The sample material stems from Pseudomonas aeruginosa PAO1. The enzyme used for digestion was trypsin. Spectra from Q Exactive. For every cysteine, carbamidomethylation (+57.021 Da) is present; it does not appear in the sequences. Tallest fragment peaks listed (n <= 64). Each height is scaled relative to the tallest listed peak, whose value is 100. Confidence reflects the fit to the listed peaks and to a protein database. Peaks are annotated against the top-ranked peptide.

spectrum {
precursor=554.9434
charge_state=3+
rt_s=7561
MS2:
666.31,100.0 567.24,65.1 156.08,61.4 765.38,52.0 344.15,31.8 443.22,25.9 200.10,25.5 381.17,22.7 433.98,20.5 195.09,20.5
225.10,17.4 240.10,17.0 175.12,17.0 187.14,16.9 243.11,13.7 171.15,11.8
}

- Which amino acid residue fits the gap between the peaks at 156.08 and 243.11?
  gap=87.03; residue=serine (S); residue mass=87.03

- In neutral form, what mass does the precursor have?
  Using (m/z − 1.00728) × 3, the mass is 1661.808 Da.

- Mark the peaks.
  y1 +H 156.08 | y2 +S 243.11 | y3 +T 344.15 | y4 +V 443.22 | b2 +HG 195.09 | b3 +W 381.17 | b4 +W 567.24 | b5 +V 666.31 | b6 +V 765.38 | y2-H2O 225.10 | int(AQ) 200.10

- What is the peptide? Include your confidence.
  HGWWVVAQQQVTSH 0.99

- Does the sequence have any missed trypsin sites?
  No, none.